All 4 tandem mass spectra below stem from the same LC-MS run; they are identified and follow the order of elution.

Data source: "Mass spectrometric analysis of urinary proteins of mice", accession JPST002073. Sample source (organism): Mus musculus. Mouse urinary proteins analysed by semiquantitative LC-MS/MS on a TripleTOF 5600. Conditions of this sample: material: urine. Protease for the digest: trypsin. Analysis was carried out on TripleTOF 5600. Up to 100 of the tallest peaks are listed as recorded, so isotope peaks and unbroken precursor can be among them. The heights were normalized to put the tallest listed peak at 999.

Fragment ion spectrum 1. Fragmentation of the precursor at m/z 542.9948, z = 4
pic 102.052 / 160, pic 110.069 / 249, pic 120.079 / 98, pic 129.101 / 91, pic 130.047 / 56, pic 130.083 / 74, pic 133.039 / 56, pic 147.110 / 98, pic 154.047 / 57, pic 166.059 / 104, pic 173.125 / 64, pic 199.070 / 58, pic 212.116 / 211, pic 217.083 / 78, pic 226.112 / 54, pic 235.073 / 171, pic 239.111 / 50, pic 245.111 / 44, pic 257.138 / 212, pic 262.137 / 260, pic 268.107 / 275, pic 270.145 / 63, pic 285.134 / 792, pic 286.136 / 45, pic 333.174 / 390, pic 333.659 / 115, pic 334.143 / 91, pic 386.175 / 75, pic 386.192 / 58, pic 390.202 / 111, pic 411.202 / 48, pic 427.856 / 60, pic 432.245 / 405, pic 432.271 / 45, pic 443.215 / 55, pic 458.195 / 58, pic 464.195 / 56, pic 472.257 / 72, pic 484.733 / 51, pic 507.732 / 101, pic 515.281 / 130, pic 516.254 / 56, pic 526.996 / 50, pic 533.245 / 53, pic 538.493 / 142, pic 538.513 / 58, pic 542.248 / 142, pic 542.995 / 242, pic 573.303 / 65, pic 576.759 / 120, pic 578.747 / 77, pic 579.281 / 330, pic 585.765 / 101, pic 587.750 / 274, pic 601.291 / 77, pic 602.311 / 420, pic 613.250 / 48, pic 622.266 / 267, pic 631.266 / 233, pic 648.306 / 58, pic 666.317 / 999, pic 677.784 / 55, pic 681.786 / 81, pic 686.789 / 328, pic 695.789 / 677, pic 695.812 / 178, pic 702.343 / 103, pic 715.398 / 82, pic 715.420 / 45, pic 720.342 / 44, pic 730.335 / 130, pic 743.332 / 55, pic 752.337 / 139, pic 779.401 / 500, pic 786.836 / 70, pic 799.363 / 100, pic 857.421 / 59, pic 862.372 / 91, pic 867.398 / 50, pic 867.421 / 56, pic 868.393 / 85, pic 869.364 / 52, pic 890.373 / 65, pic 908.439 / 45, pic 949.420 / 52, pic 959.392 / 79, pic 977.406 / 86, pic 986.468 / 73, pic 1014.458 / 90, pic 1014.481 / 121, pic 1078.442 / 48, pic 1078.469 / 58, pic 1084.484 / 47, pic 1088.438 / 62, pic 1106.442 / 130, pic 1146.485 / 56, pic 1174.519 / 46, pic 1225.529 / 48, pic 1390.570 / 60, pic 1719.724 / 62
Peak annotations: y1 at 147.110; y2 at 262.137; y3 at 333.174; y4 at 432.245; y5 at 579.281; y6 at 666.317; y6 2+ at 333.659; y7 at 779.401; y7 2+ at 390.202; y8 at 908.439; b2 at 285.134; b3 at 386.175; b7 2+ at 443.215; b8 at 1014.458; b8 2+ at 507.732; b9 2+ at 587.750; b10 2+ at 631.266; b11 at 1390.570; b11 2+ at 695.789; b11 3+ at 464.195; b12 2+ at 752.337; b14 2+ at 869.364; y1-H2O at 129.101; y2-NH3 at 245.111; y5-CH4SO at 515.281; y6-CH4SO at 602.311; y6-H2O at 648.306; y7-CH4SO at 715.398; b7-H2O at 867.421; b7-NH3 at 868.393; b9-H2O 2+ at 578.747; b10-H2O 2+ at 622.266; b11-H2O 2+ at 686.789; b12-H2O 2+ at 743.332; b13-H2O 2+ at 786.836; b14-H2O at 1719.724; a2 at 257.138; a8 at 986.468; p-CH4SO 4+ at 526.996; p-H2O 4+ at 538.493; p 4+ at 542.995; int SE-H2O at 199.070; int SE at 217.083; int SM[Oxidation] at 235.073; int SM[Oxidation]V at 334.143; H immonium at 110.069; F immonium at 120.079; b2 iso1 at 286.136
Best hit: FHTVRDEEC[Carbamidomethyl]SELSM[Oxidation]VADK - almost certain

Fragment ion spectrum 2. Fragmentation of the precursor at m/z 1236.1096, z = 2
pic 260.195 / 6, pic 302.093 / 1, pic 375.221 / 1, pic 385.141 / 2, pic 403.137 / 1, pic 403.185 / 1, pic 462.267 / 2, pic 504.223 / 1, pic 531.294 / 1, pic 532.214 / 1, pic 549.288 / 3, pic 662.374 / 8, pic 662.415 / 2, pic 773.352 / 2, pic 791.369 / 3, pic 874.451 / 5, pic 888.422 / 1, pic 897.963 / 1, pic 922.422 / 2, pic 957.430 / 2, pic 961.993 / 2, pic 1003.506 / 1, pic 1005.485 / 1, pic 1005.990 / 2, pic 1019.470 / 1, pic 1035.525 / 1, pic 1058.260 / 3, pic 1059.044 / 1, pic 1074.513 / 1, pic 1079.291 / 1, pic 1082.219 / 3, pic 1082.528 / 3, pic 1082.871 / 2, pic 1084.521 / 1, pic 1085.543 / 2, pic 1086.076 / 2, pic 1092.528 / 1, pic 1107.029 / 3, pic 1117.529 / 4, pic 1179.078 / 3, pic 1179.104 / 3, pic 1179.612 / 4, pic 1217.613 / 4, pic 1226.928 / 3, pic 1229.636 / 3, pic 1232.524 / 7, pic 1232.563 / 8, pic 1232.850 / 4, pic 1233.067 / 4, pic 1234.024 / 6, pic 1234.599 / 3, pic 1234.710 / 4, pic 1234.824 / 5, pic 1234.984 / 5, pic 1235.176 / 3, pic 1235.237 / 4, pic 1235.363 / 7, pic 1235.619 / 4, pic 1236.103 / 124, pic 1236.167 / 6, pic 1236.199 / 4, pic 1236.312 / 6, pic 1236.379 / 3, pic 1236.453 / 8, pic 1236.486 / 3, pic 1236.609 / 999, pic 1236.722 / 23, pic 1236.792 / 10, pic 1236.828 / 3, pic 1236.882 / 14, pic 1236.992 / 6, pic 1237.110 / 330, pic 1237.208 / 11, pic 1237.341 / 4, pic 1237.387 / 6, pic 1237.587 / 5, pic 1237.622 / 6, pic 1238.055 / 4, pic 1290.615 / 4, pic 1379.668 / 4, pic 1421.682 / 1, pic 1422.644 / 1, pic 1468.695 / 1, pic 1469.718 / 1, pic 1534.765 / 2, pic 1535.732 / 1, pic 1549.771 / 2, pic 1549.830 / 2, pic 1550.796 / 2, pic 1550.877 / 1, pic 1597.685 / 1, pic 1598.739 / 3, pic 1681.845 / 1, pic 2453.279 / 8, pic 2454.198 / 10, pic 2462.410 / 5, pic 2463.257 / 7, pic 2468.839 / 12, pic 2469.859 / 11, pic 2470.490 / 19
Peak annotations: y2 at 260.195; y3 at 375.221; y5 at 549.288; y6 at 662.374; y8 at 874.451; y9 at 1003.506; y12 at 1379.668; y14 at 1549.771; y19 2+ at 1085.543; b3 at 302.093; b7 at 791.369; b13 at 1468.695; b18 2+ at 1005.485; b4-H2O at 385.141; b5-H2O at 532.214; b7-H2O at 773.352; b10-H2O at 1074.513; b18 2+ iso1 at 1005.990
Best hit: DGETFQLMGLYGREPDLSSDIK - almost certain

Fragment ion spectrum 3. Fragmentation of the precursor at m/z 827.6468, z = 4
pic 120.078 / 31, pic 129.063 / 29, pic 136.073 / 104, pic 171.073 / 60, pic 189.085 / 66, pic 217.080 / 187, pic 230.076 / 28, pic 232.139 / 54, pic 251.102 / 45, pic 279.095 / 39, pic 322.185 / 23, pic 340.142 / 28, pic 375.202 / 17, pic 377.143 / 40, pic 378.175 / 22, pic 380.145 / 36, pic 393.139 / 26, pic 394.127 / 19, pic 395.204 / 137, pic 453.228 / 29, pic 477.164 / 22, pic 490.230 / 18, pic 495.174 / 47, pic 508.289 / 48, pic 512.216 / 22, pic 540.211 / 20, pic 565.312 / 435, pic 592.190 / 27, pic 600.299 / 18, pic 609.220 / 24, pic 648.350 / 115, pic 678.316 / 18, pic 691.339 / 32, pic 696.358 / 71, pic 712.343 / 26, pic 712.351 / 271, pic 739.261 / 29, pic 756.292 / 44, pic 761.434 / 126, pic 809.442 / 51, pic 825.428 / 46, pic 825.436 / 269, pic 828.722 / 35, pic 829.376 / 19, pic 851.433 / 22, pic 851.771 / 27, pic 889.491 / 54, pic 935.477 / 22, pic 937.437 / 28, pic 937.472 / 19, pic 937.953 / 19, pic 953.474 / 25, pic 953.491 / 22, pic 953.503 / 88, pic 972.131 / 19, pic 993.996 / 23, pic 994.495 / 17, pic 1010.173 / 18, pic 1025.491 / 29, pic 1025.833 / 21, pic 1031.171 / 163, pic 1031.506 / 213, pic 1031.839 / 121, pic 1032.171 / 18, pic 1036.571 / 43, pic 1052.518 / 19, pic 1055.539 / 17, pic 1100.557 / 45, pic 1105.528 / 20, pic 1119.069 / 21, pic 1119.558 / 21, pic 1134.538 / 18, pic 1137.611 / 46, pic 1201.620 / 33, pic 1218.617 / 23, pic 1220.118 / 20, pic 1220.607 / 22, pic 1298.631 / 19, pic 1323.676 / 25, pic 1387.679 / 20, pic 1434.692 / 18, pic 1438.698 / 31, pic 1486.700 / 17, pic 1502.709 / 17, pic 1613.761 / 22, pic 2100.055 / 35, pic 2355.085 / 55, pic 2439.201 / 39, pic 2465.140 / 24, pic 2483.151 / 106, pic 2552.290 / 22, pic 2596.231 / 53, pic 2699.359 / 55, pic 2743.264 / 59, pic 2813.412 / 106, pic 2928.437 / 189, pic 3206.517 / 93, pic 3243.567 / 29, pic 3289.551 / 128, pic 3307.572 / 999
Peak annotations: y2 at 232.139; y3 at 395.204; y4 at 508.289; y5 at 565.312; y6 at 712.343; y7 at 825.428; y8 at 953.491; y9 at 1100.557; y10 at 1201.620; y12 at 1387.679; y13 at 1502.709; y16 2+ at 937.437; y17 2+ at 993.996; y18 at 2100.055; y19 2+ at 1119.069; y21 at 2439.201; y21 2+ at 1220.118; y22 at 2552.290; y22 3+ at 851.433; y23 at 2699.359; y24 at 2813.412; y25 at 2928.437; y26 3+ at 1031.171; y27 at 3206.517; b2 at 217.080; b3 at 380.145; b4 at 495.174; b5 at 609.220; b6 at 756.292; b12 at 1434.692; b20 at 2355.085; b21 at 2483.151; b22 at 2596.231; b22 2+ at 1298.631; b23 at 2743.264; y3-NH3 at 378.175; y6-CH4SO at 648.350; y7-CH4SO at 761.434; y8-CH4SO at 889.491; y9-CH4SO at 1036.571; y10-CH4SO at 1137.611; y12-CH4SO at 1323.676; y14-NH3 at 1613.761; b4-H2O at 477.164; b5-NH3 at 592.190; b6-NH3 at 739.261; b21-H2O at 2465.140; a2 at 189.085; p at 3307.572; int DYD at 394.127; int DNFL at 490.230; int YDNF at 540.211; F immonium at 120.078; Y immonium at 136.073; y22 3+ iso1 at 851.771; y17 2+ iso1 at 994.495; y26 3+ iso1 at 1031.506; y26 3+ iso2 at 1031.839; y26 3+ iso3 at 1032.171
Best hit: TDYDNFLMAHLINEKDGETFQLM[Oxidation]GLYGR - almost certain

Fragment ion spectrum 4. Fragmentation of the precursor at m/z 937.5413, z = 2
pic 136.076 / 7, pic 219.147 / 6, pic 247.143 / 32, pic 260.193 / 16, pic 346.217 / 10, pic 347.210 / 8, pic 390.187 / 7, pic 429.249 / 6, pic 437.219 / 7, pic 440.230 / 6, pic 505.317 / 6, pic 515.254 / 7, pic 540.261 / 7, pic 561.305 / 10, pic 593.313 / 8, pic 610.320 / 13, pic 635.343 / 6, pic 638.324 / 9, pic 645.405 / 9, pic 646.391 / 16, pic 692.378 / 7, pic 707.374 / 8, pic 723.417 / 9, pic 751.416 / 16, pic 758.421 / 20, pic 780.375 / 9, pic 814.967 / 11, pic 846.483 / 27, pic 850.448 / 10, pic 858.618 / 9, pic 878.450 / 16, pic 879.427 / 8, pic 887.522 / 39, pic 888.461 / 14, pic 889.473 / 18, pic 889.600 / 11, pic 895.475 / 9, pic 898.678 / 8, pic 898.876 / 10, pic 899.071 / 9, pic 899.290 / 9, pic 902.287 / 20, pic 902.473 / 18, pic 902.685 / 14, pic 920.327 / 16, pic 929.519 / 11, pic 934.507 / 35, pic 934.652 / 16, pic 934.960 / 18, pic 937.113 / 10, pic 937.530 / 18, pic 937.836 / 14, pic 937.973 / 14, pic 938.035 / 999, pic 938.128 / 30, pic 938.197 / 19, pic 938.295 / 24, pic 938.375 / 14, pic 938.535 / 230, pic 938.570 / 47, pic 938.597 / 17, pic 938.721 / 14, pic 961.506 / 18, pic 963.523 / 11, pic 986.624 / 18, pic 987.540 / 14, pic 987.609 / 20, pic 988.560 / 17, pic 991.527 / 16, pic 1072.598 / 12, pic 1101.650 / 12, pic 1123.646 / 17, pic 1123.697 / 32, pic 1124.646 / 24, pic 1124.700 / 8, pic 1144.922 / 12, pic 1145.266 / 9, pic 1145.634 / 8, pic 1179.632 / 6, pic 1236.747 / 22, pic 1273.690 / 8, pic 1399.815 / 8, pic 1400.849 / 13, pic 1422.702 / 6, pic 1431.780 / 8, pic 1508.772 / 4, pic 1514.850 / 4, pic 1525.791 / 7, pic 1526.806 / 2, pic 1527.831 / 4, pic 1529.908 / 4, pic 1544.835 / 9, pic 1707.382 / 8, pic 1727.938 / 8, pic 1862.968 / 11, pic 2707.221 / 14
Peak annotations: y2 at 260.193; y6 at 645.405; y8 at 887.522; y10 at 1123.646; y11 at 1236.747; y12 at 1399.815; b2 at 247.143; b3 at 346.217; b5 at 638.324; b6 at 751.416; b7 at 888.461; b8 at 987.540; b15 at 1727.938; b12-NH3 2+ at 707.374; b13-H2O at 1525.791; a2 at 219.147; a6 at 723.417; p 2+ at 937.530; Y immonium at 136.076; b13-H2O iso1 at 1526.806
Best hit: VFVEYIHVLENSLALK - almost certain